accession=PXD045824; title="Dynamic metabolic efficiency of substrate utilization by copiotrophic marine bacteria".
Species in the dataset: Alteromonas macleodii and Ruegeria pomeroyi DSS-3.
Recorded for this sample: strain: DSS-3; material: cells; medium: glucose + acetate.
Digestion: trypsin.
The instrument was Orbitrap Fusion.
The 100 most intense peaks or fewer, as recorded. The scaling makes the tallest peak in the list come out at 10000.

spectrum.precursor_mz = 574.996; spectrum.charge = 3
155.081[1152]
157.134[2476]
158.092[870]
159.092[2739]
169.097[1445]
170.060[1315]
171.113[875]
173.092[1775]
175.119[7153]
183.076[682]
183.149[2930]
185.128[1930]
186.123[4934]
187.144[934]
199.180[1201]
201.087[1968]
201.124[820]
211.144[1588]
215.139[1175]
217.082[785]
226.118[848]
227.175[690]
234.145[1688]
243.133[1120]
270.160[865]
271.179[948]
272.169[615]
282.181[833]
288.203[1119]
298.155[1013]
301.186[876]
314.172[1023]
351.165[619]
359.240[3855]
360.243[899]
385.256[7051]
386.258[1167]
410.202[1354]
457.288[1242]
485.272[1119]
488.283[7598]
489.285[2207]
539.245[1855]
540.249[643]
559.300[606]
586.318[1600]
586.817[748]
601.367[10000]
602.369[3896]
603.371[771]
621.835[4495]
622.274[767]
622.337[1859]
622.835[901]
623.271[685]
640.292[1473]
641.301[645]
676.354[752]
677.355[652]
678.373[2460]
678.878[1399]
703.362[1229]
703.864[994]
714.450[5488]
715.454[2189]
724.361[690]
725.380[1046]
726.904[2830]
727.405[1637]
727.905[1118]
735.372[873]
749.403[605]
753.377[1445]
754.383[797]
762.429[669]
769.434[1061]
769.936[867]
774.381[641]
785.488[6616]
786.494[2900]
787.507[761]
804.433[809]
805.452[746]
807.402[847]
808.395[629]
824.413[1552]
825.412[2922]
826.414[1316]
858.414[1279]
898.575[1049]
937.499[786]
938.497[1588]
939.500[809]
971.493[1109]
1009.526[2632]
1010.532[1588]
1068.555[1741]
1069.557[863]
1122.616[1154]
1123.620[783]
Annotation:
y1: 175.119
y2: 288.203
y3: 359.240
y4: 488.283
y5: 601.367
y5^2: 301.186
y6: 714.450
y7: 785.488
y8: 898.575
y14^2: 769.434
b2: 186.123
b7: 724.361
b8: 825.412
b9: 938.497
b10: 1009.526
b11: 1122.616
y1-NH3: 158.092
y2-NH3: 271.179
b2-NH3: 169.097
b8-H2O: 807.402
internal IA-CO: 157.134
internal EA-CO: 173.092
internal EA-H2O: 183.076
internal IA: 185.128
internal TI-CO: 187.144
internal II-CO: 199.180
internal EA: 201.087
internal TI: 215.139
internal II: 227.175
internal IE: 243.133
internal IEA: 314.172
internal PPSQ: 410.202
internal PPSQE: 539.245
internal PPSQET: 640.292
y3 M+1: 360.243
y4 M+1: 489.285
internal PPSQE M+1: 540.249
y5 M+1: 602.369
y5 M+2: 603.371
internal PPSQET M+1: 641.301
y6 M+1: 715.454
y14^2 M+1: 769.936
y7 M+1: 786.494
b8 M+1: 826.414
b9 M+1: 939.500
b10 M+1: 1010.532
b11 M+1: 1123.620
Proposed peptides:
- GKPPSQETIAIIEALR: very strong
Modified residues: none
Calculated mass: 1721.9676 Da
Intensity explained: 59%
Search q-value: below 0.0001